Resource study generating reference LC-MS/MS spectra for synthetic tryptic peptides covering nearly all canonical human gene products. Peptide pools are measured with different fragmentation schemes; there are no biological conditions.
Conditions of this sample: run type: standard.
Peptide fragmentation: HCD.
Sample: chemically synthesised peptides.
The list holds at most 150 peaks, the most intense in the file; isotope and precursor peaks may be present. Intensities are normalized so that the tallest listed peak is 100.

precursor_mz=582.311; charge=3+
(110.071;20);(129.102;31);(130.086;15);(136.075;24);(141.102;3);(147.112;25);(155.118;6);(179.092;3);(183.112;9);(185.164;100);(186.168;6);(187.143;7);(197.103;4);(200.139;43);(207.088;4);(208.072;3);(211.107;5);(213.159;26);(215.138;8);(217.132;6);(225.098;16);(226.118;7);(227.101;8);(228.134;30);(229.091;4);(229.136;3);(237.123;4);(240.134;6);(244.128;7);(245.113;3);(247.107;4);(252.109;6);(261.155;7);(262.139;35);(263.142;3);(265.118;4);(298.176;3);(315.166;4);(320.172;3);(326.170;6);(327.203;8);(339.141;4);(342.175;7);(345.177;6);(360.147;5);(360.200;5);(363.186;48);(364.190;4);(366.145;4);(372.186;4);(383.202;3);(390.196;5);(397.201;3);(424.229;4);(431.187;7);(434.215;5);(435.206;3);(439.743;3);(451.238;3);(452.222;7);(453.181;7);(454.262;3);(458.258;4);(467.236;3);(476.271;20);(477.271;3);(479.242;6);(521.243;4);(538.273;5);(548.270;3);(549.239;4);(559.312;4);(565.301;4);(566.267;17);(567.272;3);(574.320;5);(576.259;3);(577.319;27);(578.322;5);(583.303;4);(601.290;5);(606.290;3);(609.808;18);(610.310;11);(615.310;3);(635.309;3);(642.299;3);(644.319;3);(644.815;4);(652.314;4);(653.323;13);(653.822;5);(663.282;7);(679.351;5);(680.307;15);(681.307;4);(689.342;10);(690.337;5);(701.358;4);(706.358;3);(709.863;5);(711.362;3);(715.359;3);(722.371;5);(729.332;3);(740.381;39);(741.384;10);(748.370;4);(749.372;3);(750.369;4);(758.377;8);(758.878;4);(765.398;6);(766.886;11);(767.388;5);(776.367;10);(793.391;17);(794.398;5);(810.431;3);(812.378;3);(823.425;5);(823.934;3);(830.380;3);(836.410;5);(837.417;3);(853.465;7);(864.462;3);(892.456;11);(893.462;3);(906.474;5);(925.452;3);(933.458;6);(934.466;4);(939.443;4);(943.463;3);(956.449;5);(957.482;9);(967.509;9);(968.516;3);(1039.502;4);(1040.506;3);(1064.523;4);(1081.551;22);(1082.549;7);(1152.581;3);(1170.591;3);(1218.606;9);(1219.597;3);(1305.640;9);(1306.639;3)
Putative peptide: VLNLSHNNIYTLTDK (confident, 99%)
PTMs: none
Molecular formula: C77H125N21O25
Calculated monoisotopic mass: 1743.9155 Da
Matched intensity: 68%
Fragment matches: 147.112 = y1; 262.139 = y2; 363.186 = y3; 476.271 = y4; 577.319 = y5; 740.381 = y6; 853.465 = y7; 967.509 = y8; 1081.551 = y9; 1218.606 = y10; 609.808 = y10²⁺; 1305.640 = y11; 653.323 = y11²⁺; 709.863 = y12²⁺; 766.886 = y13²⁺; 823.425 = y14²⁺; 213.159 = b2; 327.203 = b3; 892.456 = b8; 129.102 = y1-H2O; 130.086 = y1-NH3; 244.128 = y2-H2O; 245.113 = y2-NH3; 345.177 = y3-H2O; 458.258 = y4-H2O; 559.312 = y5-H2O; 722.371 = y6-H2O; 1064.523 = y9-NH3; 601.290 = y10-NH3²⁺; 644.319 = y11-H2O²⁺; 644.815 = y11-NH3²⁺; 701.358 = y12-NH3²⁺; 758.377 = y13-NH3²⁺; 185.164 = a2; 864.462 = a8; 187.143 = int(TL-CO); 197.103 = int(SH-CO); 200.139 = int(LN-CO); 207.088 = int(SH-H2O); 215.138 = int(TL); 225.098 = int(SH); 228.134 = int(LN); 229.091 = int(NN); 237.123 = int(YT-CO); 247.107 = int(YT-H2O); 252.109 = int(HN); 265.118 = int(YT); 315.166 = int(NLS); 339.141 = int(SHN); 342.175 = int(NNI); 452.222 = int(NLSH); 453.181 = int(SHNN); 110.071 = imm(H); 136.075 = imm(Y); 186.168 = a2 M+1; 229.136 = int(LN) M+1; 263.142 = y2 M+1; 364.190 = y3 M+1; 477.271 = y4 M+1; 578.322 = y5 M+1; 610.310 = y10²⁺ M+1; 653.822 = y11²⁺ M+1; 741.384 = y6 M+1; 758.878 = y13-NH3²⁺ M+1; 767.388 = y13²⁺ M+1; 823.934 = y14²⁺ M+1; 893.462 = b8 M+1; 968.516 = y8 M+1; 1082.549 = y9 M+1; 1306.639 = y11 M+1